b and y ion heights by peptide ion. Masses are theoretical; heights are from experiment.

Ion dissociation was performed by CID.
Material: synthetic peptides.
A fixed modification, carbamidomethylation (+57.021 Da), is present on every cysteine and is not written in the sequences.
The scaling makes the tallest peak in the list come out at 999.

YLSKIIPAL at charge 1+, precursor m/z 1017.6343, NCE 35
364.187;10(b3) 413.276;10(y4) 492.282;50(b4) 605.366;180(b5) 654.455;10(y6) 718.450;999(b6) 741.487;20(y7) 815.503;30(b7)
886.540;160(b8)

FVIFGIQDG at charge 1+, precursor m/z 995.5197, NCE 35
319.125;60(y3) 360.228;20(b3) 432.209;20(y4) 489.230;50(y5) 507.297;40(b4) 564.318;280(b5) 636.299;629(y6) 677.402;999(b6)
749.383;440(y7) 805.461;629(b7) 848.451;10(y8) 920.488;929(b8)

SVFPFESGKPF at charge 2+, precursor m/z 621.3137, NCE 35
187.108;30(b2) 263.139;120(y2) 334.176;130(b3) 391.234;20(y3) 431.229;20(b4) 448.255;30(y4) 454.729;180(y8^2) 490.248;60(b9^2)
528.263;999(y9^2) 535.287;60(y5) 538.774;20(b10^2) 578.297;70(b5) 664.330;90(y6) 707.340;60(b6) 794.372;30(b7) 811.398;20(y7)
851.393;20(b8) 908.451;480(y8) 979.488;170(b9) 1055.520;160(y9)

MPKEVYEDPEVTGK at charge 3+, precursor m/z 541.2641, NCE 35
204.134;20(y2) 293.157;30(b5^2) 305.182;70(y3) 315.676;330(y6^2) 373.190;160(y7^2) 374.689;70(b6^2) 404.250;80(y4) 437.711;10(y8^2)
439.210;130(b7^2) 496.723;480(b8^2) 519.243;80(y9^2) 533.293;80(y5) 585.307;80(b5) 609.771;30(b10^2) 630.346;609(y6) 659.305;30(b11^2)
697.346;60(y12^2) 709.829;30(b12^2) 745.373;999(y7) 748.370;110(b6) 874.415;120(y8) 877.412;80(b7) 992.439;140(b8) 1037.479;10(y9)

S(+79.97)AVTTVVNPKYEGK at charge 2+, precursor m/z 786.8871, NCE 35
338.111;10(b3) 496.240;10(y4) 618.335;90(y11^2) 667.869;30(y12^2) 703.388;40(y13^2) 721.388;70(y6) 738.343;999(b7) 835.431;60(y7)
934.499;60(y8) 1033.568;30(y9) 1134.615;30(y10) 1235.663;40(y11) 1369.640;10(b12)

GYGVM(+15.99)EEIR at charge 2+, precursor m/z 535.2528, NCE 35
175.119;90(y1) 221.092;160(b2) 278.114;170(b3) 288.203;180(y2) 347.165;190(y5^2) 377.182;190(b4) 396.700;130(y6^2) 417.246;140(y3)
425.210;679(y7^2) 506.742;170(y8^2) 524.217;110(b5) 546.288;240(y4) 653.260;50(b6) 693.324;999(y5) 782.303;130(b7) 792.392;110(y6)
849.413;989(y7) 895.387;170(b8)

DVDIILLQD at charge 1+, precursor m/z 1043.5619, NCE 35
330.130;10(b3) 375.187;10(y3) 443.214;70(b4) 488.271;50(y4) 556.298;170(b5) 601.356;30(y5) 669.382;490(b6) 714.440;30(y6)
782.466;999(b7) 829.467;20(y7) 910.524;450(b8) 928.535;30(y8)

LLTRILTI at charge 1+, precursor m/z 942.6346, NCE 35
328.223;20(b3) 484.324;170(b4) 597.408;50(b5) 615.419;30(y5) 710.492;80(b6) 716.466;40(y6) 811.540;150(b7) 829.551;999(y7)

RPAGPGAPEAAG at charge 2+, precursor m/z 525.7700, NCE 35
254.161;20(b2) 417.217;30(b9^2) 444.209;150(y5) 452.735;360(b10^2) 479.272;40(b5) 488.254;999(b11^2) 607.331;210(b7) 726.342;10(y9)
833.426;40(b9) 904.464;60(b10)

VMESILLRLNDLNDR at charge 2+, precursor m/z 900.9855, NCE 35
508.268;10(y8^2) 517.273;559(y4) 632.300;30(y5) 673.359;20(b6) 677.894;20(y11^2) 721.410;270(y12^2) 746.343;50(y6) 756.416;10(b13^2)
785.931;20(y13^2) 786.443;20(b7) 813.930;10(b14^2) 851.451;20(y14^2) 859.427;100(y7) 942.544;50(b8) 1055.628;20(b9) 1169.671;50(b10)
1284.698;999(b11) 1397.782;20(b12) 1511.825;30(b13) 1626.852;300(b14)

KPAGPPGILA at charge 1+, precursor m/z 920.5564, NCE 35
297.192;10(b3) 354.214;20(b4) 451.266;60(b5) 470.297;80(y5) 548.319;20(b6) 567.350;999(y6) 605.341;100(b7) 624.372;689(y7)
695.409;170(y8) 718.425;779(b8) 792.461;410(y9) 831.509;989(b9)